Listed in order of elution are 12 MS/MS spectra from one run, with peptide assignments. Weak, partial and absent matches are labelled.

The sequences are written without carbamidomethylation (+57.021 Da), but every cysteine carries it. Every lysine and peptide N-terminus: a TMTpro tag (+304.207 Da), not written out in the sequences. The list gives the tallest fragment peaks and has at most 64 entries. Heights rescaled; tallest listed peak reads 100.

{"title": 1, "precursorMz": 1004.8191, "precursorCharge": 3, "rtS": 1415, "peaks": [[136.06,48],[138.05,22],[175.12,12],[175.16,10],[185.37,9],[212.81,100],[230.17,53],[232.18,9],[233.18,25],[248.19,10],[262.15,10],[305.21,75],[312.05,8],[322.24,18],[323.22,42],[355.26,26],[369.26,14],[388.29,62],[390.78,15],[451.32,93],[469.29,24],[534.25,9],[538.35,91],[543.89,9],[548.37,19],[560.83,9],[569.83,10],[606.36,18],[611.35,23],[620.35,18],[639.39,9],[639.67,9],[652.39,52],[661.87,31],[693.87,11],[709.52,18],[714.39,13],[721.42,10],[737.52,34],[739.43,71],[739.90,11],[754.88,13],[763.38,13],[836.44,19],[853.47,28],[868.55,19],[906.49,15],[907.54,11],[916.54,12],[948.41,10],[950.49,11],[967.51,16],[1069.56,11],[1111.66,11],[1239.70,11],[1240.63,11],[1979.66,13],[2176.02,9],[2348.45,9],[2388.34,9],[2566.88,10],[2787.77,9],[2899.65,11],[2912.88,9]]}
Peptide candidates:
1. KMS[+79.9663]GGSTM[+15.9949]SSGGGNTNNSNSK isolated at M+1 (0.85)
2. KMSGGS[+79.9663]TM[+15.9949]SSGGGNTNNSNSK isolated at M+1 (0.10)
Assigned peaks under the best match: 451.32 y1+ | 538.35 y2+ | 305.21 tag ion | 739.43 y4+ | 652.39 y3+ | 737.52 b1+ | 853.47 y5+ | 469.29 b3-H3PO4++ | 836.44 y5-NH3+ | 868.55 b2+ | 709.52 a1+ | 620.35 b7-H3PO4++ | 967.51 y6+ | 369.26 b1++ | 1239.70 b7-H3PO4+ | 950.49 y6-NH3+ | 693.87 b8-H3PO4++ | 721.42 y4-H2O+ | 569.83 b6-H3PO4++

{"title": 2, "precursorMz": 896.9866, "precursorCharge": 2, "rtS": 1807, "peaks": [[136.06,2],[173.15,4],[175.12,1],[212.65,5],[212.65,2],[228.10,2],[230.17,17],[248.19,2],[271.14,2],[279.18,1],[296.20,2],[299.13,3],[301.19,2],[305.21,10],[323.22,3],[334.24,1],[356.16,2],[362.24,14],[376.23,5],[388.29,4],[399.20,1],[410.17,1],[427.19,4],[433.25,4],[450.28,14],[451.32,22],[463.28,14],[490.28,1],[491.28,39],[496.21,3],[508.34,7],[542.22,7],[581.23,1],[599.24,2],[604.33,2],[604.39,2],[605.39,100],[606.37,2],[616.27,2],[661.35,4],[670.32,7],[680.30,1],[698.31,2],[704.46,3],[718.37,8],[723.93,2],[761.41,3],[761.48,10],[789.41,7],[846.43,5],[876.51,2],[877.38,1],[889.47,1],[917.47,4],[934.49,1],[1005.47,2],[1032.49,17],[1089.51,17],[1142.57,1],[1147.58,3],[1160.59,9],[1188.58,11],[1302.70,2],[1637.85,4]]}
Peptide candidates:
1. GEP[+15.9949]GGAGADGVPGK (0.90)
Assigned peaks: 605.39 y3+ | 491.28 b2+ | 451.32 y1+ | 1089.51 b10+ | 1032.49 b9+ | 463.28 a2+ | 362.24 b1+ | 1188.58 b11+ | 761.48 y5+ | 305.21 tag ion | 1160.59 a11+ | 718.37 b5+ | 789.41 b6+ | 508.34 y2+ | 846.43 b7+ | 917.47 b8+ | 661.35 b4+ | 427.19 internal P[+15.9949]GGAGA | 761.41 a6+ | 299.13 internal P[+15.9949]GGA | 704.46 y4+ | 1302.70 y12+ | 876.51 y6+ | 604.33 b3+ | 228.10 internal P[+15.9949]GG | 356.16 internal P[+15.9949]GGAG | 334.24 a1+ | 889.47 a8+

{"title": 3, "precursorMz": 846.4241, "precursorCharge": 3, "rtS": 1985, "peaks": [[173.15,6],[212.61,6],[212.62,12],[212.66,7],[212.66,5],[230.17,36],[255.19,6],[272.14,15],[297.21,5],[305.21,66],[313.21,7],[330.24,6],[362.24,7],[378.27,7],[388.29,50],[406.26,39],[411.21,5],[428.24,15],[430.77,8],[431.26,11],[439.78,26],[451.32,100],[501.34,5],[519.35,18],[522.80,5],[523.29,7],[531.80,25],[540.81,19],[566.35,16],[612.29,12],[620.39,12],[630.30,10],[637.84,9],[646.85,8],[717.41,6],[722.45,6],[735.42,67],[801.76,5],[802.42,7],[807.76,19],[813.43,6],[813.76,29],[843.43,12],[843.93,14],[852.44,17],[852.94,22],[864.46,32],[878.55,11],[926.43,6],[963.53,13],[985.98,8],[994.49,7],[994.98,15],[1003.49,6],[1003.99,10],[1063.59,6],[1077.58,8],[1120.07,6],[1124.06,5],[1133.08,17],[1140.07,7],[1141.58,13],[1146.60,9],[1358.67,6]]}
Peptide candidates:
1. TLTDEVNS[+79.9663]PDSDRRDK isolated at M+1 (0.95)
Assigned peaks: 451.32 y1+ | 735.42 b4+ | 305.21 tag ion | 406.26 b1+ | 864.46 b5+ | 813.76 p-H3PO4+++ 13C | 439.78 y4++ | 531.80 y6-H2O++ | 852.94 y12-H3PO4++ 13C | 540.81 y6++ | 519.35 b2+ | 852.44 y12-H3PO4++ | 566.35 y2+ | 994.98 b15-H3PO4++ 13C | 428.24 internal DRR | 272.14 internal DR | 963.53 b6+ | 620.39 b3+ | 878.55 y4+ | 431.26 y4-NH3++ | 1146.60 b8-H3PO4+ | 637.84 y8-H2O++ | 646.85 y8++ | 1077.58 b7+ | 430.77 y4-H2O++ | 378.27 a1+ | 313.21 internal RR | 994.49 b15-H3PO4++ | 1358.67 b10-H3PO4+ | 717.41 b4-H2O+ | 813.43 p-H3PO4+++ | 1063.59 y6-NH3+ | 722.45 y3+ | 501.34 b2-H2O+

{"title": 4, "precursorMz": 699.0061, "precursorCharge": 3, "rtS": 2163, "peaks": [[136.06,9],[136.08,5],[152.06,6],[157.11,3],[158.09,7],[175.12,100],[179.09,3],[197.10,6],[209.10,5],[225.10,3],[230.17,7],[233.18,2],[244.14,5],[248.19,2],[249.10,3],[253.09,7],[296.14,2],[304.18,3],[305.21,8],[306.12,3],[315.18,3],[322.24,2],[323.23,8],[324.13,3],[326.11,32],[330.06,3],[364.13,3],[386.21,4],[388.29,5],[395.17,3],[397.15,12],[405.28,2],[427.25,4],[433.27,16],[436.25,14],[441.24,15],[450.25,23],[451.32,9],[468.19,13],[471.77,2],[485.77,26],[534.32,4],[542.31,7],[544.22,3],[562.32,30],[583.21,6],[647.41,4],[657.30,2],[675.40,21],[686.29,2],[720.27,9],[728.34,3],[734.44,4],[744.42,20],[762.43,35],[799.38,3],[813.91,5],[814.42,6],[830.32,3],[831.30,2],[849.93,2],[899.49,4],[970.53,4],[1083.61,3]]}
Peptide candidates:
1. EAAVSHAGS[+79.9663]M[+15.9949]HRERR isolated at M+1 (0.35)
2. something unlisted (0.65)
Assigned peaks: 175.12 y1+ | 762.43 b5+ | 485.77 b7++ | 450.25 b6++ | 675.40 b4+ | 744.42 b5-H2O+ | 441.24 b6-H2O++ | 305.21 tag ion | 158.09 y1-NH3+ | 197.10 internal SH-CO | 209.10 internal HA | 899.49 b6+ | 647.41 a4+ | 734.44 a5+ | 970.53 b7+ | 225.10 internal SH | 157.11 y1-H2O+ | 296.14 internal SHA

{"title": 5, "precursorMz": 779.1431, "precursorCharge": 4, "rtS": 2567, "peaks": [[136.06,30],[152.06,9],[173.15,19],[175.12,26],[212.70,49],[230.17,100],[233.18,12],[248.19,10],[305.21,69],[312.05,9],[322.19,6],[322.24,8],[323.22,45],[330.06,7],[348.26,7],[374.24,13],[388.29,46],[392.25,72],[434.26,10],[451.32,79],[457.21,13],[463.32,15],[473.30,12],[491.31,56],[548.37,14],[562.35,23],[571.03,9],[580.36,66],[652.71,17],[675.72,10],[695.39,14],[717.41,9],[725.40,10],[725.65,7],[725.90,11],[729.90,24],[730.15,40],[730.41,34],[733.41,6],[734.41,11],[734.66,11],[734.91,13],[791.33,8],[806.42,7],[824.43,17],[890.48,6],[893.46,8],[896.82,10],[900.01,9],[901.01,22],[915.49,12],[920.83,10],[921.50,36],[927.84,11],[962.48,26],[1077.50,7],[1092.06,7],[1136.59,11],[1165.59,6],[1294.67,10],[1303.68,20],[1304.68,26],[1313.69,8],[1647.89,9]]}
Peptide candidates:
1. SVPEKKEEDS[+79.9663]S[+79.9663]EDEK isolated at M+1 (0.99)
Assigned peaks: 451.32 y1+ | 392.25 b1+ | 305.21 tag ion | 580.36 y2+ | 491.31 b2+ | 562.35 y2-H2O+ | 824.43 y4+ | 463.32 a2+ | 695.39 y3+ | 473.30 b2-H2O+ | 717.41 b4+ | 571.03 b7+++ | 893.46 y5-H3PO4+ | 806.42 y4-H2O+

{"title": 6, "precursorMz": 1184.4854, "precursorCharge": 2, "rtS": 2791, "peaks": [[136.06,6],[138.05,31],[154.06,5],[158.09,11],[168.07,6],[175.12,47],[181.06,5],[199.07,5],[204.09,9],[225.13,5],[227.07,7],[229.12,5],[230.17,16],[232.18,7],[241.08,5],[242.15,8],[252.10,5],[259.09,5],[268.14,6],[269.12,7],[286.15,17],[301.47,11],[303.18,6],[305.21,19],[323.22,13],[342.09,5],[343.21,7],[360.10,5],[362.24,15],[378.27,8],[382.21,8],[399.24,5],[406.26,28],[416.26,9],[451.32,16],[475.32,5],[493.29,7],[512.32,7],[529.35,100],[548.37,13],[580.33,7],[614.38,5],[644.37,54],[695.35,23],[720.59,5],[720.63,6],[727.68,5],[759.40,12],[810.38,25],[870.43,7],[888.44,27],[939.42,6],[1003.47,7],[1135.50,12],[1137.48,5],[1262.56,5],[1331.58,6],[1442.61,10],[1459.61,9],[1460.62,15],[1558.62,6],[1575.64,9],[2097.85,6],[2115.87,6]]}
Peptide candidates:
1. TSSDDES[+79.9663]EEDEDDLLQR isolated at M+1 (0.99)
Assigned peaks: 529.35 y4+ | 644.37 y5+ | 175.12 y1+ | 406.26 b1+ | 888.44 y7+ | 810.38 b5+ | 695.35 b4+ | 305.21 tag ion | 286.15 y2-NH3+ | 1460.62 y12-H3PO4+ 13C | 759.40 y6+ | 158.09 y1-NH3+ | 416.26 y3+ | 1459.61 y12-H3PO4+ | 378.27 a1+ | 242.15 internal LQ | 870.43 y7-H2O+ | 493.29 b2+ | 1003.47 y8+ | 580.33 b3+ | 512.32 y4-NH3+ | 303.18 y2+ | 939.42 b6+ | 229.12 internal DL | 1137.48 b8-H3PO4+ | 342.09 internal DDE-H2O | 360.10 internal DDE | 259.09 internal EE | 399.24 y3-NH3+ | 241.08 internal EE-H2O

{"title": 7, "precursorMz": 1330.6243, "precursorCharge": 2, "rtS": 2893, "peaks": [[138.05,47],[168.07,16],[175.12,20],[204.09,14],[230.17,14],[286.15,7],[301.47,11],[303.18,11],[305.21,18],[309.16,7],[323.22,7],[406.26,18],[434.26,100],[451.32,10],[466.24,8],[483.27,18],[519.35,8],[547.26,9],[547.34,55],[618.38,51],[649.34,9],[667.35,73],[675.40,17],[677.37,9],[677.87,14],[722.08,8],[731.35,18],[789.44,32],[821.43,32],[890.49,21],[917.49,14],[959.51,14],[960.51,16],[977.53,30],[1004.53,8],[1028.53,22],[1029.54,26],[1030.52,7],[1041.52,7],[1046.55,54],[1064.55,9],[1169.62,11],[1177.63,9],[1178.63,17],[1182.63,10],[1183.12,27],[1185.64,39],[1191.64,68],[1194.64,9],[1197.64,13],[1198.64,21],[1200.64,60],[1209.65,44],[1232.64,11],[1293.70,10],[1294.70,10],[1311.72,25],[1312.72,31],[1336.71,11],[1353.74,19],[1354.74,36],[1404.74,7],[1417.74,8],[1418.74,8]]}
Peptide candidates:
1. ELAGNTSS[+79.9663]PPLS[+79.9663]PGRPSPM[+15.9949]QR isolated at M+1 (0.80)
2. ELAGNTSS[+79.9663]PPLS[+79.9663]PGRPSP[+15.9949]MQR isolated at M+1 (0.10)
Assigned peaks under the best match: 434.26 b1+ | 667.35 y6-CH4SO+ | 547.34 b2+ | 1046.55 b8-H3PO4+ | 618.38 b3+ | 1354.74 b11-H3PO4+ 13C | 789.44 b5+ | 977.53 b7+ | 890.49 b6+ | 175.12 y1+ | 1353.74 b11-H3PO4+ | 406.26 a1+ | 305.21 tag ion | 731.35 y6+ | 483.27 y4-CH4SO+ | 675.40 b4+ | 959.51 b7-H2O+ | 303.18 y2+ | 547.26 y4+ | 519.35 a2+ | 1418.74 y13-H3PO4+ 13C | 1417.74 y13-H3PO4+ | 286.15 y2-NH3+ | 1041.52 y9+

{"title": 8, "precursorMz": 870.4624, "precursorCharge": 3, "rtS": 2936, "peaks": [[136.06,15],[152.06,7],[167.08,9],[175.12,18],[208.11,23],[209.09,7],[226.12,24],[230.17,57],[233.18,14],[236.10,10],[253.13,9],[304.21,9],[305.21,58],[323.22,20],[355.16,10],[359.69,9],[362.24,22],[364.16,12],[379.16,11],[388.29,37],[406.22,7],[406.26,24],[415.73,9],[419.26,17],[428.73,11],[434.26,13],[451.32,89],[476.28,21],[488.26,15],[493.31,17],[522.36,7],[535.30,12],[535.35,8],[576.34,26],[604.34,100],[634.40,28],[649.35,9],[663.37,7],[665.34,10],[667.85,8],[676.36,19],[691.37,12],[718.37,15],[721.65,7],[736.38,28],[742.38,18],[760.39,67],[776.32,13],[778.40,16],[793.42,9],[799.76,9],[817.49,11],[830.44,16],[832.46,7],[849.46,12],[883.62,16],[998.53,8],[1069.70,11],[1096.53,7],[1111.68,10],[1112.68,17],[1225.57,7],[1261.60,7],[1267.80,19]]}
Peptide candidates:
1. GGGQSS[+79.9663]PQEEPTWKK isolated at M+1 (0.95)
Assigned peaks: 604.34 b4+ | 451.32 y1+ | 760.39 b6-H3PO4+ | 305.21 tag ion | 634.40 y5++ | 576.34 a4+ | 362.24 b1+ | 476.28 b3+ | 1267.80 y5+ | 419.26 b2+ | 883.62 y2+ | 691.37 b5+ | 1069.70 y3+ | 817.49 internal PTWK | 355.16 internal PQE | 535.35 y3++ | 663.37 a5+

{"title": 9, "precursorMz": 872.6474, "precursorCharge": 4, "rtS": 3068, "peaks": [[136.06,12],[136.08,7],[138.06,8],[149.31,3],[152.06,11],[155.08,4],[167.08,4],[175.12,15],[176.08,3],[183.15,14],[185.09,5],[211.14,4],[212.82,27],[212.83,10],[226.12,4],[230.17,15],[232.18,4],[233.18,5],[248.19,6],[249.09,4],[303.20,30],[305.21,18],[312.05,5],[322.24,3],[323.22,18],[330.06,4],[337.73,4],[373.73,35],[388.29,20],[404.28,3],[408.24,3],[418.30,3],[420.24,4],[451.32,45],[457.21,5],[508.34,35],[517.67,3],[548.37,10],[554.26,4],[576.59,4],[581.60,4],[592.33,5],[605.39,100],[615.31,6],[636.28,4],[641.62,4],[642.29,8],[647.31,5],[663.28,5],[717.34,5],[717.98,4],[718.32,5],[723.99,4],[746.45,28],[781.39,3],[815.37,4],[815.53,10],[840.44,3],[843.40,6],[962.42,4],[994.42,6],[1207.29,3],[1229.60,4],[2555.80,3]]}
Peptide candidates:
1. GRLDS[+79.9663]SEM[+15.9949]DHSENEDYTMSSPLPGK isolated at M+1 (0.80)
2. GRLDSSEMDHSENEDYTM[+15.9949]SS[+79.9663]PLPGK isolated at M+1 (0.05)
3. something unlisted (0.15)
Assigned peaks under the best match: 605.39 y3+ | 451.32 y1+ | 373.73 b4++ | 508.34 y2+ | 303.20 y3++ | 746.45 b4+ | 305.21 tag ion | 183.15 internal PL-CO | 815.53 y5+ | 136.08 immonium Y | 647.31 b9-H3PO4++ | 185.09 internal SP | 211.14 internal PL | 155.08 internal PG | 167.08 internal SP-H2O | 408.24 b5-H3PO4++

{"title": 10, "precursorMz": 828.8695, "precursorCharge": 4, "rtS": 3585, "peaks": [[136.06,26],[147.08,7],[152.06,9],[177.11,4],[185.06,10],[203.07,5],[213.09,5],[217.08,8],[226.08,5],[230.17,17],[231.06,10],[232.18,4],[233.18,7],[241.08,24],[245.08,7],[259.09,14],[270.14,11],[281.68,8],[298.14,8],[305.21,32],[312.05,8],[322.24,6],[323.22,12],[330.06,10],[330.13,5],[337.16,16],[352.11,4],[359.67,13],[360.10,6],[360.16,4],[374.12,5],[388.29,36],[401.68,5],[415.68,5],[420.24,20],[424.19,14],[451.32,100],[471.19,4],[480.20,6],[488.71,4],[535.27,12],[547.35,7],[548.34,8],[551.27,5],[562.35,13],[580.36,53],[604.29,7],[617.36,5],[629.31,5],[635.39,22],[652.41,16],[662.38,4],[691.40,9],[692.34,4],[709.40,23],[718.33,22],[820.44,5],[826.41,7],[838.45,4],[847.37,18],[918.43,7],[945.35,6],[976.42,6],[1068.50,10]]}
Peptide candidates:
1. DDS[+79.9663]NEEENKDS[+79.9663]LVDDEEEK isolated at M+1 (0.99)
Assigned peaks: 451.32 y1+ | 580.36 y2+ | 305.21 tag ion | 241.08 internal EE-H2O | 709.40 y3+ | 718.33 b4-H3PO4+ | 420.24 b1+ | 847.37 b5-H3PO4+ | 259.09 internal EE | 562.35 y2-H2O+ | 535.27 b2+ | 231.06 internal DD | 1068.50 y6+ | 691.40 y3-H2O+ | 548.34 internal KD | 281.68 y2-H2O++ | 217.08 internal DE-CO | 826.41 b9-H3PO4++ | 547.35 internal NK | 604.29 b3-H3PO4+ | 245.08 internal DE | 360.10 internal DDE | 976.42 b6-H3PO4+ | 945.35 b5+ | 203.07 internal DD-CO | 820.44 y4-H2O+ | 374.12 internal DEE | 330.13 internal VDD | 838.45 y4+ | 662.38 internal NKD

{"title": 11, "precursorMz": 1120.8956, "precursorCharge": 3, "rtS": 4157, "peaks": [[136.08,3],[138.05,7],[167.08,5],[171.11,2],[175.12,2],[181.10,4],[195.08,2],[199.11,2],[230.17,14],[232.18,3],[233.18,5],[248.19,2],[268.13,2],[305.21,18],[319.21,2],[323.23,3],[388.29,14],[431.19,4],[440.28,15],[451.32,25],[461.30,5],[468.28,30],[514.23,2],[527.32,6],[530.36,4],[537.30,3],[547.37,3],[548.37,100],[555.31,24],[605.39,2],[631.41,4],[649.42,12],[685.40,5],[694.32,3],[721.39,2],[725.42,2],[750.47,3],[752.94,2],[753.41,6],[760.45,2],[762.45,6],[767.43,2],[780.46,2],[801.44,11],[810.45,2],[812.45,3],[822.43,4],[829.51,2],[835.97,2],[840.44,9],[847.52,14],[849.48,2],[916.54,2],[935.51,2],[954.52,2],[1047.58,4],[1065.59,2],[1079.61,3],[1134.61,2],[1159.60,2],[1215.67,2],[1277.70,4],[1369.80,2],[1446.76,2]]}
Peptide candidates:
1. YSPTSPKYS[+79.9663]PTSPTYS[+79.9663]PTTPK isolated at M+1 (0.60)
2. YSPTSPKYSPTS[+79.9663]PTYS[+79.9663]PTTPK isolated at M+1 (0.30)
Assigned peaks under the best match: 548.37 y2+ | 468.28 b1+ | 451.32 y1+ | 555.31 b2+ | 305.21 tag ion | 440.28 a1+ | 847.52 y5+ | 649.42 y3+ | 801.44 b9-H3PO4++ | 840.44 b5+ | 753.41 b4+ | 527.32 a2+ | 685.40 b7++ | 822.43 b5-H2O+ | 631.41 y3-H2O+ | 1277.70 y9-H3PO4+ | 181.10 internal PT-H2O | 530.36 y2-H2O+ | 136.08 immonium Y | 812.45 a5+ | 750.47 y4+ | 537.30 b2-H2O+ | 1079.61 y7-H3PO4+ | 1369.80 b7+ | 916.54 y6-H3PO4+ | 780.46 internal SPKY | 199.11 internal PT | 829.51 y5-H2O+ | 171.11 internal PT-CO | 725.42 a4+

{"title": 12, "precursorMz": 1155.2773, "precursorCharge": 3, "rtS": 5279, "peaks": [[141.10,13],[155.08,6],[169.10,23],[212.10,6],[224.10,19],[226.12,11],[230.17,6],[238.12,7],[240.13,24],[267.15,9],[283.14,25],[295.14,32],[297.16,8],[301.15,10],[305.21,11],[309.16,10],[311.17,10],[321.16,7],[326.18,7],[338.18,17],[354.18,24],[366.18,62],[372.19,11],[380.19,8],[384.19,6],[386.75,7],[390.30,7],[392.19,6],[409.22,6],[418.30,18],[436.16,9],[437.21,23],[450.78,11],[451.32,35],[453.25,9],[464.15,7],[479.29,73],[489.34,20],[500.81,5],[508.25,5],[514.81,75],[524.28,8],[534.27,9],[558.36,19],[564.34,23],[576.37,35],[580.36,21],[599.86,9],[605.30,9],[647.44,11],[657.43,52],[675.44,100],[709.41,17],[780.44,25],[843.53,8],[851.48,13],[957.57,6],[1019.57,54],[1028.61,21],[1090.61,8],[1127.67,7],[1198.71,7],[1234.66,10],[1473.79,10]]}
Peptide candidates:
1. LASVPAGGAVAVS[+79.9663]AAPGSAAPAAGSAPAAAEEK isolated at M+1 (0.60)
2. LASVPAGGAVAVSAAPGS[+79.9663]AAPAAGSAPAAAEEK isolated at M+1 (0.35)
Assigned peaks under the best match: 675.44 b4+ | 1019.57 y7+ | 657.43 b4-H2O+ | 576.37 b3+ | 451.32 y1+ | 283.14 internal PAGG | 780.44 y4+ | 354.18 internal PAGGA | 240.13 internal AAP | 169.10 internal PA | 580.36 y2+ | 1028.61 b9+ | 489.34 b2+ | 558.36 b3-H2O+ | 418.30 b1+ | 709.41 y3+ | 851.48 y5+ | 141.10 internal PA-CO | 647.44 a4+ | 226.12 internal PAG | 305.21 tag ion | 1473.79 y13+ | 1234.66 y10+ | 311.17 internal AAPA | 453.25 y6-NH3++ | 1090.61 y8+ | 843.53 b6+ | 297.16 internal AAPG | 1198.71 b11+ | 390.30 a1+ | 1127.67 b10+ | 155.08 internal PG | 957.57 b8+ | 384.19 internal PGSAA

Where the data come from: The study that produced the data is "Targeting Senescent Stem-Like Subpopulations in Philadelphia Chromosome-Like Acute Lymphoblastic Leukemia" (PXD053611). Sample source (organism): Mus musculus. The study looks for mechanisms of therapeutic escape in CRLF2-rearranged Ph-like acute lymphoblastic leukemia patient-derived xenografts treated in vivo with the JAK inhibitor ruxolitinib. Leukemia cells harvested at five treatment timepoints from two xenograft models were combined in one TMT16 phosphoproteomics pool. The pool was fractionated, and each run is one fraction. Cells were lysed, digested, desalted and labelled with TMT16, then pooled. The pool was separated by high-pH HPLC into 40 fractions concatenated to 20. Phosphopeptides were enriched with TiO2 and analysed on a Q Exactive HF. Conditions of this sample: run type: fraction series; material: leukemia cells from xenograft; health: CRLF2-rearranged Ph-like B-cell acute lymphoblastic leukemia; treatment: ruxolitinib in vivo; extract: TiO2 phosphopeptide enrichment; mixed channels: ruxolitinib 0, 3, 7, 28, 56 days in two xenograft models; fraction: 2. Protease for the digest: trypsin. MS2 spectra: HCD, acquired on Q Exactive HF.